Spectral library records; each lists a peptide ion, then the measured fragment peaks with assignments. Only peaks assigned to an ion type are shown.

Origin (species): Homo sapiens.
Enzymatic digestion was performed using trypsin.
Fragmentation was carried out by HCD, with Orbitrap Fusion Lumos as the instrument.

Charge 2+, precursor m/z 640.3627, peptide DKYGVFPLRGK
MZ = 120.081 h = 24 label = imm F,
MZ = 129.102 h = 100 label = y1-H2O,
MZ = 130.086 h = 9 label = y1-NH3,
MZ = 136.075 h = 29 label = imm Y,
MZ = 147.113 h = 12 label = y1,
MZ = 226.119 h = 28 label = b2-H2O,
MZ = 244.129 h = 17 label = b2,
MZ = 320.161 h = 7 label = internal YGV,
MZ = 389.183 h = 9 label = b3-H2O,
MZ = 407.193 h = 9 label = b3,
MZ = 570.373 h = 15 label = y5,
MZ = 717.441 h = 21 label = y6,
MZ = 816.509 h = 7 label = y7,
MZ = 873.532 h = 26 label = y8,
MZ = 1036.594 h = 30 label = y9
Estimated confidence: firm

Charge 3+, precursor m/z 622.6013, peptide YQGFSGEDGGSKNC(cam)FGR
MZ = 175.119 h = 96 label = y1,
MZ = 177.102 h = 62 label = internal GF-CO,
MZ = 205.097 h = 38 label = internal GF,
MZ = 232.140 h = 45 label = y2,
MZ = 275.103 h = 48 label = b2-NH3,
MZ = 292.129 h = 86 label = b2,
MZ = 349.150 h = 34 label = b3,
MZ = 379.209 h = 32 label = y3,
MZ = 491.730 h = 59 label = y9 2+,
MZ = 539.238 h = 44 label = y4,
MZ = 549.241 h = 47 label = y10 2+,
MZ = 642.274 h = 60 label = y12 2+,
MZ = 653.282 h = 72 label = y5,
MZ = 685.792 h = 95 label = y13 2+,
MZ = 759.329 h = 31 label = y14 2+,
MZ = 787.836 h = 64 label = y15 2+,
MZ = 788.338 h = 79 label = y15 2+ isotope,
MZ = 843.352 h = 51 label = y16-NH3 2+,
MZ = 925.427 h = 32 label = y8,
MZ = 982.452 h = 100 label = y9,
MZ = 1097.477 h = 59 label = y10,
MZ = 1370.575 h = 31 label = y13
Estimated confidence: firm

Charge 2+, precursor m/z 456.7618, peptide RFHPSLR
MZ = 110.071 h = 41 label = imm H,
MZ = 112.087 h = 22 label = imm R-NH3,
MZ = 120.081 h = 11 label = imm F,
MZ = 157.109 h = 14 label = y1-H2O,
MZ = 158.093 h = 18 label = y1-NH3,
MZ = 167.082 h = 6 label = internal PS-H2O,
MZ = 175.119 h = 100 label = y1,
MZ = 185.092 h = 11 label = internal PS,
MZ = 235.119 h = 6 label = internal HP,
MZ = 271.177 h = 7 label = y2-NH3,
MZ = 276.182 h = 5 label = a2,
MZ = 285.135 h = 7 label = internal FH,
MZ = 287.151 h = 12 label = b2-NH3,
MZ = 304.159 h = 8 label = b5-H2O 2+,
MZ = 304.178 h = 5 label = b2,
MZ = 313.164 h = 6 label = b5 2+,
MZ = 413.241 h = 9 label = a3,
MZ = 424.210 h = 11 label = b3-NH3,
MZ = 441.236 h = 26 label = b3,
MZ = 448.249 h = 26 label = prec-NH3 2+,
MZ = 472.288 h = 36 label = y4,
MZ = 607.311 h = 6 label = b5-H2O,
MZ = 609.348 h = 15 label = y5,
MZ = 710.411 h = 15 label = a6,
MZ = 738.401 h = 9 label = b6,
MZ = 756.416 h = 15 label = y6
Estimated confidence: firm

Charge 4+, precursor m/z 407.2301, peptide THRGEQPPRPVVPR
MZ = 158.092 h = 17 label = y1-NH3,
MZ = 169.133 h = 14 label = internal PV-CO,
MZ = 175.119 h = 81 label = y1,
MZ = 197.128 h = 16 label = internal PV,
MZ = 226.622 h = 14 label = b4 2+,
MZ = 239.114 h = 15 label = b2,
MZ = 254.161 h = 17 label = y2-H2O,
MZ = 255.145 h = 45 label = y2-NH3,
MZ = 272.171 h = 43 label = y2,
MZ = 371.240 h = 19 label = y3,
MZ = 410.761 h = 46 label = y7 2+,
MZ = 459.288 h = 100 label = y8 2+,
MZ = 463.269 h = 17 label = y12 3+,
MZ = 480.232 h = 14 label = internal HRGE,
MZ = 508.955 h = 32 label = y13 3+,
MZ = 509.289 h = 38 label = y13 3+ isotope,
MZ = 567.361 h = 90 label = y5,
MZ = 581.280 h = 23 label = b5,
MZ = 616.350 h = 14 label = y11 2+,
MZ = 803.488 h = 16 label = y7-NH3
Estimated confidence: firm

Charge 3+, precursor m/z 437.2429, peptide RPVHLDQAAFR
MZ = 120.081 h = 36 label = imm F,
MZ = 158.092 h = 18 label = y1-NH3,
MZ = 175.119 h = 78 label = y1,
MZ = 237.135 h = 10 label = b2-NH3,
MZ = 244.093 h = 12 label = internal DQ,
MZ = 245.648 h = 34 label = b4 2+,
MZ = 254.161 h = 10 label = b2,
MZ = 305.161 h = 18 label = y2-NH3,
MZ = 322.187 h = 13 label = y2,
MZ = 325.235 h = 16 label = a3,
MZ = 335.219 h = 14 label = b3-H2O,
MZ = 353.230 h = 76 label = b3,
MZ = 359.703 h = 21 label = b6 2+,
MZ = 393.225 h = 32 label = y3,
MZ = 462.294 h = 36 label = a4,
MZ = 464.262 h = 41 label = y4,
MZ = 490.289 h = 100 label = b4,
MZ = 575.294 h = 35 label = y5-NH3,
MZ = 592.320 h = 49 label = y5,
MZ = 707.347 h = 55 label = y6,
MZ = 718.398 h = 13 label = b6,
MZ = 820.431 h = 18 label = y7
Estimated confidence: firm